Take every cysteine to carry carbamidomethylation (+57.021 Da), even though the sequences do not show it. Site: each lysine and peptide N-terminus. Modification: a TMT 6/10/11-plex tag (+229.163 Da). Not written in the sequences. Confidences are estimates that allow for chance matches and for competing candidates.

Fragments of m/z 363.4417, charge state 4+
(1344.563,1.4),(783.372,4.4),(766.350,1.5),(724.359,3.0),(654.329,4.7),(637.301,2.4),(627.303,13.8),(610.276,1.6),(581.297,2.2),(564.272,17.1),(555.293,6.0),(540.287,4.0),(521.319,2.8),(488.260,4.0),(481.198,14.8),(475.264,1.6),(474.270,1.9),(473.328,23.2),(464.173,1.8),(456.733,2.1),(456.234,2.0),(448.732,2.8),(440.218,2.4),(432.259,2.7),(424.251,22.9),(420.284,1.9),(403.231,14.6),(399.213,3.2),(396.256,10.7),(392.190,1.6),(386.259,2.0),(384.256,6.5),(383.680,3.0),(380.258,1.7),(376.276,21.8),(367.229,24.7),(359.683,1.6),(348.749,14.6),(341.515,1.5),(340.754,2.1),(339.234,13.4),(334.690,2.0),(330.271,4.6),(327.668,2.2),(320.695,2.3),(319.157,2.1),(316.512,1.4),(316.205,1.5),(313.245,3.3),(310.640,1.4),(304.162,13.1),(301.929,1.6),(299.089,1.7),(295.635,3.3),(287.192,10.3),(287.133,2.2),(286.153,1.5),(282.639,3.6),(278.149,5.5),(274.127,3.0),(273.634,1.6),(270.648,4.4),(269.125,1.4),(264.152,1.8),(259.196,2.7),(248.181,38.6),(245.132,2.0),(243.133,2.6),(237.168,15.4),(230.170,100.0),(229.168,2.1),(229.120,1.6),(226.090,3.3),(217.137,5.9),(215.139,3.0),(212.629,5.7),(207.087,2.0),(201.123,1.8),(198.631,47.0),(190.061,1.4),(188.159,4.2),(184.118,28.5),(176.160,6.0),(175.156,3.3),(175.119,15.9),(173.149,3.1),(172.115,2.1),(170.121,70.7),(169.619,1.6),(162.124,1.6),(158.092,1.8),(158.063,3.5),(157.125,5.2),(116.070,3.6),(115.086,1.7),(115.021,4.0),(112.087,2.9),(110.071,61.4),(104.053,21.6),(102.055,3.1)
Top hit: GHMLENHVER (0.99)
Modified residues: only the fixed ones
Monoisotopic mass: 1449.7350 Da
Error: +1.9 ppm
Share of listed intensity explained: 42%
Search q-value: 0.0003
Source protein: Inter-alpha-trypsin inhibitor heavy chain H1 (ITIH1, Q0VCM5)
Position in protein: 550-559
Organism: Bos taurus
Precursor neutral mass: 1449.738 Da
Order not fixed by the main ion series: none
Annotation:
- 102.055: imm. E
- 104.053: imm. M
- 110.071: imm. H
- 112.087: imm. R-NH3
- 158.092: y1-NH3+
- 175.119: y1+
- 212.629: b2++
- 230.170: cleaved tag
- 259.196: a1+
- 270.648: y4++
- 278.149: b3++
- 286.153: y2-H2O+
- 287.133: y2-NH3+
- 287.192: b1+
- 304.162: y2+
- 319.157: y5-NH3++
- 327.668: y5++
- 334.690: b4++
- 383.680: y6-NH3++
- 392.190: y6++
- 396.256: a2+
- 399.213: b5++
- 403.231: y3+
- 424.251: b2+
- 440.218: y7-NH3++
- 448.732: y7++
- 456.234: b6++
- 456.733: b6++ isotope
- 540.287: y4+
- 555.293: b3+
- 637.301: y5-NH3+
- 654.329: y5+
- 766.350: y6-NH3+
- 783.372: y6+

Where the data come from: Sample: Bos taurus. Cleavage enzyme: trypsin. The spectra were recorded on Q Exactive.